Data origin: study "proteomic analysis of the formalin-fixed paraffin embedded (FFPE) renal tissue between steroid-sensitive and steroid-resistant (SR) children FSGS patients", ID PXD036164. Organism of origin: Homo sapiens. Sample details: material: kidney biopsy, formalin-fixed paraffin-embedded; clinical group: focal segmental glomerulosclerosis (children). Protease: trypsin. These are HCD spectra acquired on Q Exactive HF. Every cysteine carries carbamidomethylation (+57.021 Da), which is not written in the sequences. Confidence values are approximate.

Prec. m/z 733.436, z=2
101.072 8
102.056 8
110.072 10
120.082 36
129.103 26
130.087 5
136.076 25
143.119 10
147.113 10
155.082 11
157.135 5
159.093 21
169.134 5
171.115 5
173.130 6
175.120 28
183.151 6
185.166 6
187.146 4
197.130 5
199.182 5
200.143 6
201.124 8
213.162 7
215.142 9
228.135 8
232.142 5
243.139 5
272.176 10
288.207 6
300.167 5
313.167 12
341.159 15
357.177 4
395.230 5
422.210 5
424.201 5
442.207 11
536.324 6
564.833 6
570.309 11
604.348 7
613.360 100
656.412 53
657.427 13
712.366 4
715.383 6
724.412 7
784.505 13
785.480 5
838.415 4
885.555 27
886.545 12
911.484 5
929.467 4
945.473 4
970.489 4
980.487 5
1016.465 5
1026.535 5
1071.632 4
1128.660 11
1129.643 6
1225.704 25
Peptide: [+27.9949]-LVPGWTKPITIGR - fairly high, 85%; anything else - very low, 15%
PTMs: formylation on the N-terminus
Molecular formula: C69H112N18O17
Calculated monoisotopic mass: 1464.8453 Da
Protein's organism: Homo sapiens
Measured neutral mass: 1464.857 Da
Identified fragments: 143.119 int IG-CO; 155.082 int PG; 159.093 imm. W; 169.134 int VP-CO; 171.115 int IG; 175.120 y1; 187.146 int IT-CO; 197.130 int VP; 213.162 a2; 215.142 int IT; 232.142 y2; 395.230 b4; 442.207 int PGWT; 536.324 y9++; 564.833 y10++; 570.309 int PGWTK; 604.348 y11-H2O++; 613.360 y11++; 656.412 y6; 784.505 y7; 885.555 y8; 1071.632 y9; 1128.660 y10; 1225.704 y11